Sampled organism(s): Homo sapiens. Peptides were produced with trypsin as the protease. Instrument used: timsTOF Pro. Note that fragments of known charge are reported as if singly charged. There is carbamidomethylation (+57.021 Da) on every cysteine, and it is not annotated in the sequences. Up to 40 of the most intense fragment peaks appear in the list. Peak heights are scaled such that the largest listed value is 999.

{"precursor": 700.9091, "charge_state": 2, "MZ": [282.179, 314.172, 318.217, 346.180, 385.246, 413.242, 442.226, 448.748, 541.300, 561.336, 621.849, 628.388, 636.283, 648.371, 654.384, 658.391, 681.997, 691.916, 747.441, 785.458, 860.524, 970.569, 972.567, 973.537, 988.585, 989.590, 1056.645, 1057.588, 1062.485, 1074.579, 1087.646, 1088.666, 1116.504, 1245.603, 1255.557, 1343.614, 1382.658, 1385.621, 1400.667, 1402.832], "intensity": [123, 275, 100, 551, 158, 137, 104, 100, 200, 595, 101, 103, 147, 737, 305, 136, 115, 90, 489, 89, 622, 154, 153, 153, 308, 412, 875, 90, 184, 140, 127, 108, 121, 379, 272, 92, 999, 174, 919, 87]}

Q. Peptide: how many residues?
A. It contains 13 residues.

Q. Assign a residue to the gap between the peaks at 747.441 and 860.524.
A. Subtraction gives 113.083, which matches the residue mass of leucine or isoleucine (L/I) (113.084).

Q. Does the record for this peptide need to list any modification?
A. Modifications to report: none.

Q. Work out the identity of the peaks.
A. 314.172 = b3, 385.246 = a4, 413.242 = b4, 541.300 = b5, 561.336 = y5, 648.371 = y6, 654.384 = b6, 747.441 = y7, 860.524 = y8, 970.569 = y9-H2O, 988.585 = y9, 1087.646 = y10

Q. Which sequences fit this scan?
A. AELVQLVSPFLGK [0.99]

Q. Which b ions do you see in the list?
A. b3, b4, b5 and b6.

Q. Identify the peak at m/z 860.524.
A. Peak at m/z 860.524, assigned y8: the last 8 residues (LVSPFLGK), charge 1+.

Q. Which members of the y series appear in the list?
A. y5, y6, y7, y8, y9 and y10.